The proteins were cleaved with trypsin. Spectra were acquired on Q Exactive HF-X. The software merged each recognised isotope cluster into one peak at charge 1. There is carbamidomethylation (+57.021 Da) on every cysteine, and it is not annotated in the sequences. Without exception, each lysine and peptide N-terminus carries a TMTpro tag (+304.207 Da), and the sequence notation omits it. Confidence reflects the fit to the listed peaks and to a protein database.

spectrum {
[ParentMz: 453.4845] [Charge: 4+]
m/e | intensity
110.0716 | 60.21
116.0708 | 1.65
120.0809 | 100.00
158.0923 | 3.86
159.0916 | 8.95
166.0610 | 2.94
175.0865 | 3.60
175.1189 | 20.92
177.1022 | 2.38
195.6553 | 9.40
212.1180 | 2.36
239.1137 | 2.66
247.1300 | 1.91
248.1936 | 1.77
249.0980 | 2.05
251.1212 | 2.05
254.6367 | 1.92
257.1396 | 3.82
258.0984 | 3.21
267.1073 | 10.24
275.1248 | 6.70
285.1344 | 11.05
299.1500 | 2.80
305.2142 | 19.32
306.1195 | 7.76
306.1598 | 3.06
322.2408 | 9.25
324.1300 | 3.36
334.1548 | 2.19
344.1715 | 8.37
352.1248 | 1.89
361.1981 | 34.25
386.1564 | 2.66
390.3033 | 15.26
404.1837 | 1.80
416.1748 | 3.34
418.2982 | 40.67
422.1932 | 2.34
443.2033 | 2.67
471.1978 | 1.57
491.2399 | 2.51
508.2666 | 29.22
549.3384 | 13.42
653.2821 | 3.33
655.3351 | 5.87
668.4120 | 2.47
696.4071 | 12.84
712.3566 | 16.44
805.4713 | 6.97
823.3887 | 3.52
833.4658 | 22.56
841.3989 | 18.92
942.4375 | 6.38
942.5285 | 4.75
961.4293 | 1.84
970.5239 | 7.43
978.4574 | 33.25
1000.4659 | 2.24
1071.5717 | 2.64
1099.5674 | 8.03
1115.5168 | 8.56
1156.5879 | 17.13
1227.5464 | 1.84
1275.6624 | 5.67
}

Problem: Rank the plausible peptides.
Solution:
1. IMFHHEGFFWR | 0.99

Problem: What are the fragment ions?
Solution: 120.0809 immonium F, 110.0716 immonium H, 418.2982 b1, 361.1981 y2, 978.4574 y7, 508.2666 y3, 833.4658 b4, 175.1189 y1, 305.2142 whole tag, 841.3989 y6, 1156.5879 b7, 712.3566 y5, 390.3033 a1, 549.3384 b2, 696.4071 b3, 285.1344 internal FH, 267.1073 internal HE, 159.0916 immonium W, 1115.5168 y8, 344.1715 y2-NH3, 1099.5674 b6, 306.1195 internal HEG-H2O, 970.5239 b5, 805.4713 a4, 275.1248 internal HH, 655.3351 y4, 942.5285 a5, 158.0923 y1-NH3, 257.1396 internal FH-CO, 823.3887 y6-H2O, 324.1300 internal HEG, 416.1748 internal MFH, 306.1598 internal FW-CO, 239.1137 internal HE-CO, 1071.5717 a6, 491.2399 y3-NH3, 668.4120 a3, 422.1932 internal FHH, 334.1548 internal FW, 249.0980 internal HE-H2O, 254.6367 y3(2+), 247.1300 internal HH-CO, 961.4293 y7-NH3, 471.1978 internal HEGF

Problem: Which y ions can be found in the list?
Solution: y1, y2, y3, y4, y5, y6, y7 and y8.

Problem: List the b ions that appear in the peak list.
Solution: b1, b2, b3, b4, b5, b6 and b7.

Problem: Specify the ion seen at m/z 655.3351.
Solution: m/z: 655.3351 | Ion: y4 | Description: the last 4 residues (FFWR), charge 1+